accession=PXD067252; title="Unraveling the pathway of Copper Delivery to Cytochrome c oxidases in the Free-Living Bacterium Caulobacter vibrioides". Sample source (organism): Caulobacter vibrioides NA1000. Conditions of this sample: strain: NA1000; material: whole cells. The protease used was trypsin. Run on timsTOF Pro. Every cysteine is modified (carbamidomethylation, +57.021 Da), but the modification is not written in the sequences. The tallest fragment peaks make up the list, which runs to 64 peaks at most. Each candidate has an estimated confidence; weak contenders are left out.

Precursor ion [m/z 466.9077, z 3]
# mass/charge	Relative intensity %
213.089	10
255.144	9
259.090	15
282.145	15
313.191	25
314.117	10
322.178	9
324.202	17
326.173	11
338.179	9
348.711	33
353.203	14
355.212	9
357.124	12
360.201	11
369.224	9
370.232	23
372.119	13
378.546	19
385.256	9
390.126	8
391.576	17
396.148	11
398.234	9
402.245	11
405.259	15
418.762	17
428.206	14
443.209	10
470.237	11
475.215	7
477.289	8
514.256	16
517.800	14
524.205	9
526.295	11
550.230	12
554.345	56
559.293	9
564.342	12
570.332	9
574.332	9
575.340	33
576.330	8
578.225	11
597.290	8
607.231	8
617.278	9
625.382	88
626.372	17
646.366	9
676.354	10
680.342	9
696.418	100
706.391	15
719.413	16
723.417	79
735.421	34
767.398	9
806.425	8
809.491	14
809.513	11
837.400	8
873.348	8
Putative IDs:
1. EAMEEIAAGKPPR - 90%
Formula: C59H99N17O20S
Theoretical neutral mass: 1397.6973 Da
Precursor error: +2.8 ppm
Matched intensity: 33%
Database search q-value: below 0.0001
Source protein: Phytoene/squalene synthase family protein (CCNA_02066, A0A0H3CB12)
Location: 66-78
Taxon: Caulobacter vibrioides
Measured neutral mass: 1397.701 Da
Order not fixed by the main ion series: E1-E5, G9-K10, P11-R13
Ions assigned: 369.224 (y3), 554.345 (y5), 625.382 (y6), 313.191 (y6^2+), 696.418 (y7), 348.711 (y7^2+), 809.491 (y8), 405.259 (y8^2+), 255.144 (y2-17), 314.117 (b3-18)